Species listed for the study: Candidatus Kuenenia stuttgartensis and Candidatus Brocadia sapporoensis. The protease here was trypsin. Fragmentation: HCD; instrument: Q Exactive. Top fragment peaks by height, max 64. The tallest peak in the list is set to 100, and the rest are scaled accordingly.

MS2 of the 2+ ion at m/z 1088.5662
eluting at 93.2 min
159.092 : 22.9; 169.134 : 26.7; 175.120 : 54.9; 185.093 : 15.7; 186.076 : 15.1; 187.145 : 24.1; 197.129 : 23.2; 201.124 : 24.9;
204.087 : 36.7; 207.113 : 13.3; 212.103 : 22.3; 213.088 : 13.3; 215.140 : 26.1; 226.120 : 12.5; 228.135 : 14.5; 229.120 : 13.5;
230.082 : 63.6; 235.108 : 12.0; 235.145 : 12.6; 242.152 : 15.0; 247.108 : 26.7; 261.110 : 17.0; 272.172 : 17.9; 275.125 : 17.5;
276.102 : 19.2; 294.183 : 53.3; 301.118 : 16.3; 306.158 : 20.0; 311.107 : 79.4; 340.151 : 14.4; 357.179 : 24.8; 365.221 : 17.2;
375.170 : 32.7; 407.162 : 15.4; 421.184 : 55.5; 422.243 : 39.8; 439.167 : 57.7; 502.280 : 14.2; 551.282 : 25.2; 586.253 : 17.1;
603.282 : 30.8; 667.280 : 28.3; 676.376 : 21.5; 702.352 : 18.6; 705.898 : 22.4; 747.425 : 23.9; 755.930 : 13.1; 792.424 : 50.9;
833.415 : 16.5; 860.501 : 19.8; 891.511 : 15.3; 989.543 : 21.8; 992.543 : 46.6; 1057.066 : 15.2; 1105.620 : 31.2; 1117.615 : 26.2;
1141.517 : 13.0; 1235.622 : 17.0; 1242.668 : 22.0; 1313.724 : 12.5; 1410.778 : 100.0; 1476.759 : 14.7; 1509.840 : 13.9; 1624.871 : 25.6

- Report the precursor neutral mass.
  2175.118 Da [(m/z − 1.00728) × 2].

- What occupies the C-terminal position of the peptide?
  Lysine [K].

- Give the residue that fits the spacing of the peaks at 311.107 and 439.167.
  Observed difference: 128.060. Matching residue: glutamine (Q). Residue mass: 128.059.

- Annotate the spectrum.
  - 228.135: internal-VGA
- 242.152: internal-GAL
- 247.108: b2-64
- 294.183: y2
- 306.158: internal-PAH
- 311.107: b2
- 357.179: internal-QID
- 365.221: y3
- 375.170: b3-64
- 422.243: y4
- 439.167: b3
- 551.282: y5
- 603.282: b5-64
- 667.280: b5
- 702.352: b6-64
- 705.898: y14(2+)
- 792.424: y8
- 891.511: y9
- 992.543: y10
- 1105.620: y11
- 1242.668: y12
- 1313.724: y13
- 1410.778: y14
- 1509.840: y15
- 1624.871: y16

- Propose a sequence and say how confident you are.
  YM[+15.9949]QIDVPAHITVGALEGAFK (almost certain)